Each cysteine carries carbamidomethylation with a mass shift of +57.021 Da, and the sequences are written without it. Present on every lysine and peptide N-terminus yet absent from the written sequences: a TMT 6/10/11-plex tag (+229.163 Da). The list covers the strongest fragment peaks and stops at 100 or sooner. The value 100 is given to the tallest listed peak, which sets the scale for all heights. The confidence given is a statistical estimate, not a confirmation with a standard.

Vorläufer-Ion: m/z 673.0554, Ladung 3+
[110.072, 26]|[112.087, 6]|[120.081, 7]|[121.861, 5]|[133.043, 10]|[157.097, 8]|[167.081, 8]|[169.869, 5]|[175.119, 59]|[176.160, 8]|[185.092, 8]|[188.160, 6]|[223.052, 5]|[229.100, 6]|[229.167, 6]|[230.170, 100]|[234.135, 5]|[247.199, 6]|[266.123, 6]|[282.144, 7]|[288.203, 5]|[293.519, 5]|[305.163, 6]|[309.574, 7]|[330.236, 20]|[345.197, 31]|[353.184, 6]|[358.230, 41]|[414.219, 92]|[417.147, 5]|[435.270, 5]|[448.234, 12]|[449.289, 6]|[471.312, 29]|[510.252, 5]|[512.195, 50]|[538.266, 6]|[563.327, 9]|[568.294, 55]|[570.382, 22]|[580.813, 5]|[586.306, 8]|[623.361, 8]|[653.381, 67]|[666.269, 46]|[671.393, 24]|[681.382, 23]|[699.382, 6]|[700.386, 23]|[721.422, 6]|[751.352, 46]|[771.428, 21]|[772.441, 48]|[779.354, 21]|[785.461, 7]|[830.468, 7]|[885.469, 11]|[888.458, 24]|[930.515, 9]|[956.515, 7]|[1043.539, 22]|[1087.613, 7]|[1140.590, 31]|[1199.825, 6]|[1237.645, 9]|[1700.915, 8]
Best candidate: QLVSDKPLTECIR - confident
PTMs: only the fixed ones
Formula: C82[13C]8H155N21[15N]2O26S
Calculated monoisotopic mass: 2016.1443 Da
Precursor mass error: +0.0 ppm
From protein: Adenosine kinase (ADK, P55263)
Protein positions: 326-338
Taxon: Homo sapiens
Residues whose order the peaks leave open: S4-D5, P7-E10
Marked peaks: 230.170: cleaved tag, 175.119: y1, 772.441: b5, 358.230: b1, 471.312: b2, 888.458: y7, 570.382: b3, 330.236: a1, 448.234: y3, 133.043: immonium C(cam), 623.361: y8(2+), 830.468: y12(2+), 785.461: b10(2+), 112.087: immonium R-17, 288.203: y2

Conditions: The biological source of the sample is Homo sapiens. Sample conditions: material: lysate mix of HEK293, K-562, HepG2 cells and placenta; method: kinobeads pull-down, TMT labelled. Protein cleavage by trypsin.